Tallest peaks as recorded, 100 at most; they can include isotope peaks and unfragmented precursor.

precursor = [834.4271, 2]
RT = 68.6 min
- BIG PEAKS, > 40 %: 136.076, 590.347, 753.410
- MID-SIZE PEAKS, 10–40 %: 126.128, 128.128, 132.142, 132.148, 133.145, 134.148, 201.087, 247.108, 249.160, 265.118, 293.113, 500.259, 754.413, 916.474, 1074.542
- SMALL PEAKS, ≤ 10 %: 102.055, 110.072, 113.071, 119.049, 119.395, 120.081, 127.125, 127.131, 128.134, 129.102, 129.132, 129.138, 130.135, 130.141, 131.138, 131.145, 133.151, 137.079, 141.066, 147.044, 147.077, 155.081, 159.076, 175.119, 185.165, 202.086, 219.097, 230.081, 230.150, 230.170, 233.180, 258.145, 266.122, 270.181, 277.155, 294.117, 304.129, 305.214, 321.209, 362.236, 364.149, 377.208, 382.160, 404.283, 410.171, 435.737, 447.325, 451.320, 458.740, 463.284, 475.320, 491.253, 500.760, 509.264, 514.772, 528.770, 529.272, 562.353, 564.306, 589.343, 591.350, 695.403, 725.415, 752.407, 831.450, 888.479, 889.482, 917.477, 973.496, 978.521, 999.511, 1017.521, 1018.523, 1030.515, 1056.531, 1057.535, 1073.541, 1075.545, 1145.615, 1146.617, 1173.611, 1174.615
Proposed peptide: (+304.21)-GLDYYTGVIYEA
Probability: 0.99
Next best: none close
Molecular formula: C72[13C]7H115N13[15N]2O24 | Calculated mass: 1666.8415 Da | Matched intensity: 84% | Cleavages seen: 10 of 11 | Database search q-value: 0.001 | Measured neutral mass: 1666.840 Da | Residues the ladder does not order: E11-A12
Fragment assignments: {"102.055": "Imm-E", "126.128": "reporter", "127.125": "reporter", "127.131": "reporter", "128.128": "reporter", "128.134": "reporter", "129.132": "reporter", "129.138": "reporter", "130.135": "reporter", "130.141": "reporter", "131.138": "reporter", "131.145": "reporter", "132.142": "reporter", "132.148": "reporter", "133.145": "reporter", "133.151": "reporter", "134.148": "reporter", "136.076": "Imm-Y", "137.079": "Imm-Y iso1", "141.066": "TG-H2O internal", "159.076": "TG internal", "201.087": "y2-H2O", "219.097": "y2", "247.108": "YT-H2O internal", "249.160": "IY-CO internal", "258.145": "TGV internal", "265.118": "YT internal", "266.122": "YT internal iso1", "270.181": "GVI internal", "277.155": "IY internal", "293.113": "YE internal", "294.117": "YE internal iso1", "305.214": "intact tag", "362.236": "b1", "364.149": "y3-H2O", "382.160": "y3", "447.325": "a2", "475.320": "b2", "562.353": "a3", "590.347": "b3", "591.350": "b3 iso1", "725.415": "a4", "753.410": "b4", "754.413": "b4 iso1", "888.479": "a5", "889.482": "a5 iso1", "916.474": "b5", "917.477": "b5 iso1", "999.511": "b6-H2O", "1017.521": "b6", "1018.523": "b6 iso1", "1056.531": "b7-H2O", "1057.535": "b7-H2O iso1", "1074.542": "b7", "1075.545": "b7 iso1", "1145.615": "a8", "1146.617": "a8 iso1", "1173.611": "b8", "1174.615": "b8 iso1"}

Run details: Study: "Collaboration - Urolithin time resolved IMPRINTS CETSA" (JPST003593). The sample was taken from Homo sapiens. Sample details: strain: HEK293; material: cells; fraction: 8. Enzyme: trypsin. Acquisition: HCD on Q Exactive.